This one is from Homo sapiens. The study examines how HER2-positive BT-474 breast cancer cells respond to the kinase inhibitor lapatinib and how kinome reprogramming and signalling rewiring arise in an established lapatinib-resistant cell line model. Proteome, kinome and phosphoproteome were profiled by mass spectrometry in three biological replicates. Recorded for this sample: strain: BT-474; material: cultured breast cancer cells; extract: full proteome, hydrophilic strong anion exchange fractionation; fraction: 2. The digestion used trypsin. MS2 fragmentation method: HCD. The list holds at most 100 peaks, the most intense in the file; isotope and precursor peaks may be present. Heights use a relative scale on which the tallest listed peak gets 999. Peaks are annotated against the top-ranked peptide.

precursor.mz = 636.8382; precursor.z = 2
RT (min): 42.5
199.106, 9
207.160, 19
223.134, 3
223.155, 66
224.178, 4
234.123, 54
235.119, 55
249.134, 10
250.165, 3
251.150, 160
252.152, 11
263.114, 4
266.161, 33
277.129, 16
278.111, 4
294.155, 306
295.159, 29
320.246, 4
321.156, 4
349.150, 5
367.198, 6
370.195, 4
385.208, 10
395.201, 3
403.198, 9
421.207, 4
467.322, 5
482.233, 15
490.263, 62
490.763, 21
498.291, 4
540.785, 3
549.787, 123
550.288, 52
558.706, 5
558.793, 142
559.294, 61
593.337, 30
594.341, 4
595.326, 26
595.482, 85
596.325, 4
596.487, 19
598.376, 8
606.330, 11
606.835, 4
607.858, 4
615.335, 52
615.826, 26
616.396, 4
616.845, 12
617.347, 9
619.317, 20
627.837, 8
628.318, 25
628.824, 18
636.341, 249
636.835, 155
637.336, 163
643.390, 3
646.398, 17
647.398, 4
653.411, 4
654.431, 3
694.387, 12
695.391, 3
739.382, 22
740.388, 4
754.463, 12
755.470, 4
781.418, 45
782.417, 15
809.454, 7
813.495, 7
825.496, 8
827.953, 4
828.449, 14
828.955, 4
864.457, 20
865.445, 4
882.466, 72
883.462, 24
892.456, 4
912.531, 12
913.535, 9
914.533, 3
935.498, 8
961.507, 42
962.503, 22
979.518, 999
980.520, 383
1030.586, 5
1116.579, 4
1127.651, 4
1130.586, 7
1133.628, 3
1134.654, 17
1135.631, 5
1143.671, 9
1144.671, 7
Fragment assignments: PT internal 199.106, HP internal 235.119, a2 266.161, b2 294.155, b2 13C 295.159, y2-NH3 321.156, PTSV internal 385.208, y3 395.201, ISGY internal 421.207, y4 482.233, y9 2+ 490.263, y9 2+ 13C 490.763, PTSVI internal 498.291, b10 2+ 549.787, b10 2+ 13C 550.288, y10 2+ 558.793, y10 2+ 13C 559.294, precursor-H2O 2+ 627.837, precursor-NH3 2+ 628.318, precursor-NH3 2+ 13C 628.824, precursor 2+ 636.835, precursor 2+ 13C 637.336, y6 694.387, y6 13C 695.391, y7 781.418, y7 13C 782.417, y8-H2O 864.457, y8-NH3 865.445, y8 882.466, y8 13C 883.462, b9 935.498, y9-H2O 961.507, y9-H2O 13C 962.503, y9 979.518, y9 13C 980.520, y10 1116.579
Best candidate: (carb)-IHPTSVISGYR
Confidence: confident
Modified residues: carbamylation on the N-terminus
Formula: C56H89N17O17
Theoretical neutral mass: 1271.6622 Da
Error: -0.3 ppm
Intensity explained: 72%
Protein: T-complex protein 1 subunit alpha (TCP1, P17987)
Species: Homo sapiens